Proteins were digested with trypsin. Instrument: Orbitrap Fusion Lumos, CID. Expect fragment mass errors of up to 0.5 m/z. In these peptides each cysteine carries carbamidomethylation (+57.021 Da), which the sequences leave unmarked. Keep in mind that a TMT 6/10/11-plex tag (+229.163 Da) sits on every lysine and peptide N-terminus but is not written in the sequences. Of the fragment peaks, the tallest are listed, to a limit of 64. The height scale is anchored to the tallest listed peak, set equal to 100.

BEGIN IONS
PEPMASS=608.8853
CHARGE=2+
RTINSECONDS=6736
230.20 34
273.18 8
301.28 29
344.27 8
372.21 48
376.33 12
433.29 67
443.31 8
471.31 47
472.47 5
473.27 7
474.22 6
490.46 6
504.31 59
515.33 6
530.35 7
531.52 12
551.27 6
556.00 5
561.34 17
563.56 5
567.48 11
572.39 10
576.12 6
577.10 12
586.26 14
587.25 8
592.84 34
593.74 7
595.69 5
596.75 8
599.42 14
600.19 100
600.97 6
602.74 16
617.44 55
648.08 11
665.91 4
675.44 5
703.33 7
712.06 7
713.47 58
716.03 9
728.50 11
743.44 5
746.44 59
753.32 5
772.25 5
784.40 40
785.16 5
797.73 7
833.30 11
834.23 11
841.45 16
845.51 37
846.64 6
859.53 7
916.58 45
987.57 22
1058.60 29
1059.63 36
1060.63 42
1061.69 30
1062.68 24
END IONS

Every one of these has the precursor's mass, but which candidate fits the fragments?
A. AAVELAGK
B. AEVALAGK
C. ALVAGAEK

A fits best.

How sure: firm
Interpreted peaks: 376.33 [y1], 433.29 [y2], 504.31 [y3], 617.44 [y4], 746.44 [y5], 845.51 [y6], 916.58 [y7], 301.28 [b1], 372.21 [b2], 471.31 [b3], 713.47 [b5], 784.40 [b6], 841.45 [b7], 728.50 [y5-H2O], 273.18 [a1], 344.27 [a2], 443.31 [a3], 572.39 [a4], 600.19 [prec-H2O^2], 472.47 [b3+i], 846.64 [y6+i]